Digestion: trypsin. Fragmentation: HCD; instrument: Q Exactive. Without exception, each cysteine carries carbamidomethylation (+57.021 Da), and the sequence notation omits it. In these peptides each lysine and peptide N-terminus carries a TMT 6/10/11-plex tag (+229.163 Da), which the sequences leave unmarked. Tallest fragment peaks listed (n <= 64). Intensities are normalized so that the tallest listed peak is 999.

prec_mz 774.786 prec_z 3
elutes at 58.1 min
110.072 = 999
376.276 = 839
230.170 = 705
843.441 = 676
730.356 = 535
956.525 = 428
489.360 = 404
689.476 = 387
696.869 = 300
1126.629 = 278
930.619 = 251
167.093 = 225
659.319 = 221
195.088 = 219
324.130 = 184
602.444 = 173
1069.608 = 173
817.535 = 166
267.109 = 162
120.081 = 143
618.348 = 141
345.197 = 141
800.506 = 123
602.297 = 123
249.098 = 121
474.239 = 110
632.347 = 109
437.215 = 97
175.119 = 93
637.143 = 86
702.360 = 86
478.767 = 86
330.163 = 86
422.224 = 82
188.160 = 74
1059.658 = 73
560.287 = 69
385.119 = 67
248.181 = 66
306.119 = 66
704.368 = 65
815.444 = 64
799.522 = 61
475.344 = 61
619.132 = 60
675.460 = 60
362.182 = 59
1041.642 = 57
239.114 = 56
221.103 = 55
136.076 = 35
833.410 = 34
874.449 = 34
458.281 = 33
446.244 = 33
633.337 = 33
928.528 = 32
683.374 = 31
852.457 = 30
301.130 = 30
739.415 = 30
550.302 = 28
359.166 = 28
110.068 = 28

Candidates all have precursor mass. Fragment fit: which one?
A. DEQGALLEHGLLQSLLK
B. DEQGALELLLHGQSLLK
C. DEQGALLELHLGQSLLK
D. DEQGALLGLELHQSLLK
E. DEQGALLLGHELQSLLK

Select E (DEQGALLLGHELQSLLK).

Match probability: 99%
Matched peaks:
- 376.276: y1
- 489.360: y2
- 602.444: y3
- 689.476: y4
- 817.535: y5
- 930.619: y6
- 1059.658: y7
- 345.197: b1
- 474.239: b2
- 602.297: b3
- 659.319: b4
- 730.356: b5
- 843.441: b6
- 956.525: b7
- 1069.608: b8
- 1126.629: b9
- 632.347: b10^2+
- 696.869: b11^2+
- 799.522: y5-H2O
- 800.506: y5-NH3
- 1041.642: y7-H2O
- 446.244: a2
- 702.360: a5
- 815.444: a6
- 928.528: a7
- 167.093: int(GH-CO)
- 195.088: int(GH)
- 239.114: int(HE-CO)
- 249.098: int(HE-H2O)
- 267.109: int(HE)
- 306.119: int(GHE-H2O)
- 324.130: int(GHE)
- 437.215: int(LGHE)
- 110.072: H immonium
- 230.170: tag ion